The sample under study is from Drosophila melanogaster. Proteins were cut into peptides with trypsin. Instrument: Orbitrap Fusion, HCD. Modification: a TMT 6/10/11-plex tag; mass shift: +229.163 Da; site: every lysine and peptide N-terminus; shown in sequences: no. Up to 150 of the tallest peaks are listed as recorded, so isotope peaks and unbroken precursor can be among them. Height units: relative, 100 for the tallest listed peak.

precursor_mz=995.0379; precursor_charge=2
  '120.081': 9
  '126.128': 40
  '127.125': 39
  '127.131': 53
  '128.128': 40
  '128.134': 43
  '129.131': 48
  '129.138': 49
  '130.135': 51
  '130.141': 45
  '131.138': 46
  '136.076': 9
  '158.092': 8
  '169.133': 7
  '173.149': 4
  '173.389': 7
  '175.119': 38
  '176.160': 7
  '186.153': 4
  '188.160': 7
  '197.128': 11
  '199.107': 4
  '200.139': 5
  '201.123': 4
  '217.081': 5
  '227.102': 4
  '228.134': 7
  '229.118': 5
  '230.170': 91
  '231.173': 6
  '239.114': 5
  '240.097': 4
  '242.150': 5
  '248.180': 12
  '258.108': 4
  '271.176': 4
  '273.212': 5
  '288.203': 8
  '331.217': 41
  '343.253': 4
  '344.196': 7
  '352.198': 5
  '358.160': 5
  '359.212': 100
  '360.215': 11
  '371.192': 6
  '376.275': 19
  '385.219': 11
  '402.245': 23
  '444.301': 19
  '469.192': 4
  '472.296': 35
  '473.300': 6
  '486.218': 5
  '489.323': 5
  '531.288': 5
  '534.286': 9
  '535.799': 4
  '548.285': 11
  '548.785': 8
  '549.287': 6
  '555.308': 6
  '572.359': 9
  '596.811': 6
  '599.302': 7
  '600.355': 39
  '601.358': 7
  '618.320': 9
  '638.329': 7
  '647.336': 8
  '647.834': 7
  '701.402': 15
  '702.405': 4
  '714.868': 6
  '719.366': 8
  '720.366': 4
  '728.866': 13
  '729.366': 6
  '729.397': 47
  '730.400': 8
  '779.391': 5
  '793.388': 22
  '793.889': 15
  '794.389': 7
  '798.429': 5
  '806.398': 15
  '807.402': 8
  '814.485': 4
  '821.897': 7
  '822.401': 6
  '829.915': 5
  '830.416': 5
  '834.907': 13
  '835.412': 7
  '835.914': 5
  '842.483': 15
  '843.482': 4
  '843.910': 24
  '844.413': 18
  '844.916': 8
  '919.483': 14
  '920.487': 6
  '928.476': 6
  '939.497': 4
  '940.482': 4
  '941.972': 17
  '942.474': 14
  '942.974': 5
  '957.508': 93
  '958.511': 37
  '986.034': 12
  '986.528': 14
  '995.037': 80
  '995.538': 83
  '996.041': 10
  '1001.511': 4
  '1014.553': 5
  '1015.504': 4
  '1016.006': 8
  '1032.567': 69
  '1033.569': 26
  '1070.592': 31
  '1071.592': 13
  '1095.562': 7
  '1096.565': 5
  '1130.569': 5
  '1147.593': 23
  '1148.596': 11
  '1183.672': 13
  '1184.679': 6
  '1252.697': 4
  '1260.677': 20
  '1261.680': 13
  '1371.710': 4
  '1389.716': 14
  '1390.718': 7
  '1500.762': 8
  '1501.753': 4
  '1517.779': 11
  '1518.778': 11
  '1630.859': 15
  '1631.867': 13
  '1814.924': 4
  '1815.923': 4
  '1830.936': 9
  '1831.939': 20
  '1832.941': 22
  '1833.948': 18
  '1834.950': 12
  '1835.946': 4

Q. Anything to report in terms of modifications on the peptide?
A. No, none.

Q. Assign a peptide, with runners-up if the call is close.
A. EIQELDIISTSENLR
ID confidence: confident
Close rivals: -

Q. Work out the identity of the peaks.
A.
126.128,tag reporter
127.125,tag reporter
127.131,tag reporter
128.128,tag reporter
128.134,tag reporter
129.131,tag reporter
129.138,tag reporter
130.135,tag reporter
130.141,tag reporter
131.138,tag reporter
158.092,y1-17
175.119,y1
200.139,int NL-28
201.123,int IS
217.081,int SE
228.134,int NL
229.118,int LD
230.170,cleaved tag
231.173,cleaved tag+i
240.097,int QE-18
242.150,int IQ
258.108,int QE
271.176,y2-17
288.203,y2
331.217,a1
358.160,int ELD
359.212,b1
360.215,b1+i
371.192,int IQE
385.219,y3-17
402.245,y3
444.301,a2
472.296,b2
473.300,b2+i
486.218,int QELD
531.288,y4
572.359,a3
600.355,b3
601.358,b3+i
618.320,y5
701.402,a4
702.405,a4+i
719.366,y6
720.366,y6+i
729.397,b4
730.400,b4+i
806.398,y7
807.402,y7+i
814.485,a5
842.483,b5
843.482,b5+i
919.483,y8
920.487,y8+i
939.497,b6-18
940.482,b6-17
957.508,b6
958.511,b6+i
986.034,prec-18^2
986.528,prec-18^2+i
995.037,prec^2
995.538,prec^2+i
996.041,prec^2+2i
1014.553,y9-18
1032.567,y9
1033.569,y9+i
1070.592,b7
1071.592,b7+i
1130.569,y10-17
1147.593,y10
1148.596,y10+i
1183.672,b8
1184.679,b8+i
1252.697,b9-18
1260.677,y11
1261.680,y11+i
1371.710,y12-18
1389.716,y12
1390.718,y12+i
1500.762,y13-17
1501.753,y13-17+i
1517.779,y13
1518.778,y13+i
1630.859,y14
1631.867,y14+i

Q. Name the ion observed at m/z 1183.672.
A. Peak at m/z 1183.672, assigned b8: the first 8 residues (EIQELDII), charge 1+.

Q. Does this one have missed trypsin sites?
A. The peptide contains none.